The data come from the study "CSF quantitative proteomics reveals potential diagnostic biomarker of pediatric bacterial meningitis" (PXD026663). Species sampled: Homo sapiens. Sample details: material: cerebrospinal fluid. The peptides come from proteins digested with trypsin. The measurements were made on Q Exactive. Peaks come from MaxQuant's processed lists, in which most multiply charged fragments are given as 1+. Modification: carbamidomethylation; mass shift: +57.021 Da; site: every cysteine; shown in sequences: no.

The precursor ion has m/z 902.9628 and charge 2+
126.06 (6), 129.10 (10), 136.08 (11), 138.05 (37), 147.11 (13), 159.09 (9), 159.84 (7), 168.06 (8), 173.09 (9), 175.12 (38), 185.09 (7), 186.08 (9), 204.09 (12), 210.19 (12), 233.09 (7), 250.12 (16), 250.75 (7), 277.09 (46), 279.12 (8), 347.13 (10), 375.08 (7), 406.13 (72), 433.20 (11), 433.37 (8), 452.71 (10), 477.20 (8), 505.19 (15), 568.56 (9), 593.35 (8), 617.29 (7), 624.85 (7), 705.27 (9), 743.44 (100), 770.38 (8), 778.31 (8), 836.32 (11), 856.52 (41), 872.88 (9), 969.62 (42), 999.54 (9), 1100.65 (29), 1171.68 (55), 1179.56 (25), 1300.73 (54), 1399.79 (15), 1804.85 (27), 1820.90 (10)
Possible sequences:
* M[+15.9949]EEVEAMLLPETLKR, probability 99%
PTMs: oxidation on M1; Elemental formula: C77H133N19O26S2; Calculated monoisotopic mass: 1803.9111 Da; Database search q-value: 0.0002; Species: Homo sapiens; Order taken from the database: M1-E2, P10-K14
Assigned peaks:
m/z 175.12: y1 +R
m/z 743.44: y6
m/z 856.52: y7 +L
m/z 969.62: y8 +L
m/z 1100.65: y9 +M
m/z 1171.68: y10 +A
m/z 1300.73: y11 +E
m/z 1399.79: y12 +V
m/z 277.09: b2 +M[+15.9949]E
m/z 406.13: b3 +E
m/z 505.19: b4 +V
m/z 705.27: b6 +EA
m/z 836.32: b7 +M
m/z 477.20: a4